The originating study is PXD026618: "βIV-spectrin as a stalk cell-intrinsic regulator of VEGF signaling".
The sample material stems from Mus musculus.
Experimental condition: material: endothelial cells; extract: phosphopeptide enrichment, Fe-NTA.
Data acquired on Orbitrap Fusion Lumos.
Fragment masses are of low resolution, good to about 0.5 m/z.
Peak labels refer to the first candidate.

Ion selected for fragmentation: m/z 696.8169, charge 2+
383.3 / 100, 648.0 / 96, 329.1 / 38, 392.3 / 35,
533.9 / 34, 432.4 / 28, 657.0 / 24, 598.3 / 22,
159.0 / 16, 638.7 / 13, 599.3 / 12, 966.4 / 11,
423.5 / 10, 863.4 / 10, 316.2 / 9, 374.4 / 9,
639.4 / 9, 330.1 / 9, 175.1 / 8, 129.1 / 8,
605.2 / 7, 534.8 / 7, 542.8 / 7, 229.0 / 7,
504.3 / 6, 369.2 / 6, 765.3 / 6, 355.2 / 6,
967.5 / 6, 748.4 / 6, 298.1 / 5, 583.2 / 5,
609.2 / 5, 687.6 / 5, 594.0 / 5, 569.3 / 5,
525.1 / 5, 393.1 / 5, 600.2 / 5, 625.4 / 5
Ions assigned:
- y1, 175.1
- y3, 329.1
- y8, 863.4
- y8 2+, 432.4
- b2, 229.0
- b3, 316.2
- y8-H3PO4, 765.3
- y8-H3PO4 2+, 383.3
- y11-H3PO4 2+, 533.9
- b3-H2O, 298.1
- b6-H2O, 569.3
- b10-H3PO4, 966.4
- p-H3PO4 2+, 648.0
- b10-H3PO4 isotope, 967.5
Best candidate: LDSVDGPGRS(ph)PGR [0.99]
PTMs: phosphorylation on S10
Chemical formula: C53H90N19O23P
Precursor error: -0.2 ppm
Precursor neutral mass: 1391.619 Da
Order not shown by the fragments: L1-D2, V4-D5, G6-S10, P11-G12